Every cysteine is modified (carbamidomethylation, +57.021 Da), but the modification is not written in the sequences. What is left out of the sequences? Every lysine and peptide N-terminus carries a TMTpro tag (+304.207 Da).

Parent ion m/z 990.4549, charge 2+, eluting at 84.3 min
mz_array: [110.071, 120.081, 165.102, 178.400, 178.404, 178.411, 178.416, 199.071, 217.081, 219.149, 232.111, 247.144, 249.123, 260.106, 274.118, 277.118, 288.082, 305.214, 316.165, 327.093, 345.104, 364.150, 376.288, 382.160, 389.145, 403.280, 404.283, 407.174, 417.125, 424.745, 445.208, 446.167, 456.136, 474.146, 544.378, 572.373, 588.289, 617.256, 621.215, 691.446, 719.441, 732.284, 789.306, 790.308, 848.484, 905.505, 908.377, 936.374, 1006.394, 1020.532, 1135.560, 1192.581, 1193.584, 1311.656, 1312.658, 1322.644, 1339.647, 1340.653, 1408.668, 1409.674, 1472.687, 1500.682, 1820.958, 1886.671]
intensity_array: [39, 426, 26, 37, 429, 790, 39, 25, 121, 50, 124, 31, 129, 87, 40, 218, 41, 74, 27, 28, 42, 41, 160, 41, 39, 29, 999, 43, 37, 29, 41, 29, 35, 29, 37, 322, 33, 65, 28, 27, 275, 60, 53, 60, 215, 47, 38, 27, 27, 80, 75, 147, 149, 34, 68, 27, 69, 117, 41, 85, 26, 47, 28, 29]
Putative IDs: {"VPAFEGDDGFCVFES": 0.99}
Modified residues: only the fixed ones | Chemical formula: C83[13C]7H127N17[15N]2O29S | Calculated monoisotopic mass: 1978.8943 Da | Precursor error: +0.5 ppm | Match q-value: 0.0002 | Organism: Homo sapiens | Observed mass: 1978.895 Da
Peak assignments:
120.08	imm F
217.08	y2-H2O+
219.15	internal-VF-CO
232.11	internal-CV-CO
247.14	internal-VF
249.12	internal-FE-CO
260.11	internal-CV
277.12	internal-FE
288.08	internal-GDD
305.21	tag ion
316.17	internal-PAF
345.10	internal-GDDG
364.15	y3-H2O+
376.29	a1+
382.16	y3+
404.28	b1+
407.17	internal-FCV
417.13	internal-EGDD
445.21	internal-PAFE
544.38	a3+
572.37	b3+
617.26	internal-PAFEGD
691.45	a4+
719.44	b4+
848.48	b5+
905.51	b6+
1020.53	b7+
1135.56	b8+
1192.58	b9+
1193.58	b9+ isotope
1311.66	a10+
1339.65	b10+

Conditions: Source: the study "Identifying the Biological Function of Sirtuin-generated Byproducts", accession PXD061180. Sampled organism(s): Homo sapiens. The sample: strain: HCT116; material: cell lysate; extract: soluble fraction after 48-58 °C heat gradient; multiplexed treatments: water control, O-acetyl-ADP-ribose, ADP-ribose, nicotinamide, NAD, AMP (1 mM each). Enzyme used for proteolysis: trypsin. Instrument: Orbitrap Fusion Lumos (fragmentation by HCD).